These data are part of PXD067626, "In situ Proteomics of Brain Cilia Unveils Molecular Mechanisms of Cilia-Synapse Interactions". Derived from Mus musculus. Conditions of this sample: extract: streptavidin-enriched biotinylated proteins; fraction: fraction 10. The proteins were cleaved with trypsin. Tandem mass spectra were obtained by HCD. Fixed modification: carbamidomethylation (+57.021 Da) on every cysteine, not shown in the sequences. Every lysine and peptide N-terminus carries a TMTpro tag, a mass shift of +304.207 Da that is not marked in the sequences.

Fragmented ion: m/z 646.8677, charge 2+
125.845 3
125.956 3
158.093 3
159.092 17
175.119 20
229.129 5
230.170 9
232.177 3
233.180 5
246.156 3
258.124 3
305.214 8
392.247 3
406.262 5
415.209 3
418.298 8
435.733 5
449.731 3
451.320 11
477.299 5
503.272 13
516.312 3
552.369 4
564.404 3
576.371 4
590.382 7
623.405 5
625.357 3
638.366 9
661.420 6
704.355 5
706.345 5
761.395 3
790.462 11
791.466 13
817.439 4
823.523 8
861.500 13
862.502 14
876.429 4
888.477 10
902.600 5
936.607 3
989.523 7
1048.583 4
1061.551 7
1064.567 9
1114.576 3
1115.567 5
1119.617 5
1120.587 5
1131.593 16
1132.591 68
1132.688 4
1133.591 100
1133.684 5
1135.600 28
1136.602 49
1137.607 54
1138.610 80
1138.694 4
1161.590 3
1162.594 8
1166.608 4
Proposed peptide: TAIAEAWAR
Estimated probability: 0.99
Modifications: only the fixed ones
Elemental formula: C52[13C]7H94N14[15N]2O16
Calculated monoisotopic mass: 1291.7209 Da
Matched intensity: 18%
Backbone bonds with an ion: 8 of 8
Neutral mass: 1291.721 Da
Cleavage: one end was not made by the enzyme
Annotated peaks:
- y1, 175.119
- W immonium, 159.092
- b6 isotope, 862.502
- y4, 503.272
- b6, 861.500
- b5, 790.462
- intact tag, 305.214
- b3, 590.382
- b4, 661.420
- b2, 477.299
- y2-NH3, 229.129
- b1, 406.262
- y1-NH3, 158.093
- y2, 246.156
- y3-NH3, 415.209